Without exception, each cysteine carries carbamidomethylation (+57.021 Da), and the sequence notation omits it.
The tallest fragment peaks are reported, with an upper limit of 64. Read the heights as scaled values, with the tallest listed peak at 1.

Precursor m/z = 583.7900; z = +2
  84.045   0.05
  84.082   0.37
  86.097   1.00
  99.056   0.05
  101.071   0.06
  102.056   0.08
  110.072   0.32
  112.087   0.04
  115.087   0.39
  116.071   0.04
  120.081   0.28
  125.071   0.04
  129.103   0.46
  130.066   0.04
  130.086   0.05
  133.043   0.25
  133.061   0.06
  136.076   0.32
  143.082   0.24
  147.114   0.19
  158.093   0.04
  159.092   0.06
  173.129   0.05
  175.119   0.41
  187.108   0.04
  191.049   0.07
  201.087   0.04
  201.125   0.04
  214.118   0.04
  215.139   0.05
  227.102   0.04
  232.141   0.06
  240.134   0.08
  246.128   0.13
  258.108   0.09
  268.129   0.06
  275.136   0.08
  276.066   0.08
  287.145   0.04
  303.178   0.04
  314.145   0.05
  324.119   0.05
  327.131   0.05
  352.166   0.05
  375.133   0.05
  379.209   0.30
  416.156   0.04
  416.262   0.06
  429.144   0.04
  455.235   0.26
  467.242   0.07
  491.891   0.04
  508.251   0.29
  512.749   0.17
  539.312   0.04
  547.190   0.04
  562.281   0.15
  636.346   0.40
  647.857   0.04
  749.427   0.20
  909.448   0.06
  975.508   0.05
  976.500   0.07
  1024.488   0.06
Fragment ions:
y1 +R 175.12
y2 +G 232.14
y3 +F 379.21
y4 +E 508.25
y5 +K 636.35
y6 +L 749.43
y7^2+ +C 455.24
y8 +D 1024.49
y8^2+ 512.75
b1 +[+43.0058]-V 143.08
b2 +D 258.11
y1-NH3 158.09
a1 115.09
internal-DC 276.07
Imm-E-H2O 84.05
Imm-K-NH3 84.08
Imm-L/I 86.10
Imm-E 102.06
Imm-R-NH3 112.09
Imm-F 120.08
Imm-C(cam) 133.04
Ranked matches:
* [+43.0058]-VDCLKEFGR | 0.90
Mods: carbamylation on the N-terminus
Elemental formula: C49H79N15O16S
Cleavages seen: 8 of 8
Taxon: Homo sapiens

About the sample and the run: organism=Homo sapiens. Sample conditions: material: lung tissue; clinical group: adjacent non-tumor lung; method: label-free LC-MS/MS, Q Exactive, basic reversed-phase fractionation; fraction: bRPLC fraction 02. Peptides were generated by digestion with trypsin. Fragmentation: HCD.